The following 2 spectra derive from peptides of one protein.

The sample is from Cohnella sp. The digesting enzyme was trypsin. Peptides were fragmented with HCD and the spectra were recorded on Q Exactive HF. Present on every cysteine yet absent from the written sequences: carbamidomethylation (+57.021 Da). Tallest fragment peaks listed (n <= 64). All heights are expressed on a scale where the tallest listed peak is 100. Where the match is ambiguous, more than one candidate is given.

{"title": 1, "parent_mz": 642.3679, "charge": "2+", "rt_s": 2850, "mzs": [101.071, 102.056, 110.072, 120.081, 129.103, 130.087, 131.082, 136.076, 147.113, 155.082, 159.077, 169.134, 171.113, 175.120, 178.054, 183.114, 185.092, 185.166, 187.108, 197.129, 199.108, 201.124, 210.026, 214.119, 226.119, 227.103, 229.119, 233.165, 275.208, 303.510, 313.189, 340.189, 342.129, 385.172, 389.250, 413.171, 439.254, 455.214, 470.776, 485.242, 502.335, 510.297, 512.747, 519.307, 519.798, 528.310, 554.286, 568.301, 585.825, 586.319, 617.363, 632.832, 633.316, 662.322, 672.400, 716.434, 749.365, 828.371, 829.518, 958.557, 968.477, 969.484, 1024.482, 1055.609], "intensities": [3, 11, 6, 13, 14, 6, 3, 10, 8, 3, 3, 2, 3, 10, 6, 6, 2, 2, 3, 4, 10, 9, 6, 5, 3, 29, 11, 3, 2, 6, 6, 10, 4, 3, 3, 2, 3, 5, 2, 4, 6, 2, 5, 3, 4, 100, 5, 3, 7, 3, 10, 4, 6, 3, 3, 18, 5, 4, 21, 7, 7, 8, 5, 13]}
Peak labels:
147.113,y1
275.208,y2
389.250,y3
502.335,y4
617.363,y5
716.434,y6
829.518,y7
958.557,y8
1055.609,y9
528.310,y9²⁺
585.825,y10²⁺
229.119,b2
455.214,b4
568.301,b5
129.103,y1-H2O
130.087,y1-NH3
470.776,y8-H2O²⁺
519.307,y9-H2O²⁺
519.798,y9-NH3²⁺
201.124,a2
199.108,internal PE-CO
227.103,internal PE
340.189,internal PEL
342.129,internal DPE
439.254,internal PELV
554.286,internal PELVD
102.056,imm. E
Proposed peptide: LDPELVDINKK
Conf.: 0.99

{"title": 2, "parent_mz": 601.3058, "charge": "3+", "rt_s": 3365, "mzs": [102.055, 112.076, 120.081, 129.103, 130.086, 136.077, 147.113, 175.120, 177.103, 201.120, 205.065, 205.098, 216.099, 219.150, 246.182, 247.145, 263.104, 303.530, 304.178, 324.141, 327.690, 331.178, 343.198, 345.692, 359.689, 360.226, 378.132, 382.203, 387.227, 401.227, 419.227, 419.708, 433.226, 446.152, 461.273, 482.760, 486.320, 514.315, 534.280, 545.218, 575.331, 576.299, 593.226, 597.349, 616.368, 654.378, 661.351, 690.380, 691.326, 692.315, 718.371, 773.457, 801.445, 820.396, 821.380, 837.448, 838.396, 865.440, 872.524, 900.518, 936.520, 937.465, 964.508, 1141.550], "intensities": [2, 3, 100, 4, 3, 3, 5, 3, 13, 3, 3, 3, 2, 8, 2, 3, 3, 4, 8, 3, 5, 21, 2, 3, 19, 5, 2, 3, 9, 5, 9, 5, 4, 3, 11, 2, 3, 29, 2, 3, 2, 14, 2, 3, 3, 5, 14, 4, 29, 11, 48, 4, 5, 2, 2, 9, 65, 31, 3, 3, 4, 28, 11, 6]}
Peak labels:
147.113,y1
246.182,y2
360.226,y3
461.273,y4
576.299,y5
691.326,y6
838.396,y7
937.465,y8
1141.550,y10
304.178,b2
401.227,b3
201.120,b3²⁺
514.315,b4
661.351,b5
331.178,b5²⁺
718.371,b6
359.689,b6²⁺
865.440,b7
433.226,b7²⁺
964.508,b8
482.760,b8²⁺
129.103,y1-H2O
130.086,y1-NH3
343.198,y3-NH3
597.349,b5-CH4SO
654.378,b6-CH4SO
801.445,b7-CH4SO
900.518,b8-CH4SO
486.320,a4
690.380,a6
837.448,a7
936.520,a8
177.103,internal GF-CO
205.065,internal M[Oxidation]G
205.098,internal GF
216.099,internal TN
219.150,internal FV-CO
247.145,internal FV
263.104,internal FD
378.132,internal FDD
446.152,internal DDTN
120.081,imm. F
Proposed peptide: RFPLM[Oxidation]GFVFDDTNVK
Conf.: 0.99

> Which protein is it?
Putative aldouronate transport system substrate-binding protein (DFP98_115177, A0A3D9JN80, Cohnella phaseoli).

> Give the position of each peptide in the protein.
LDPELVDINKK (279-289), RFPLMGFVFDDTNVK (460-474).

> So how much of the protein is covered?
Coverage = 26/533 residues = 5%.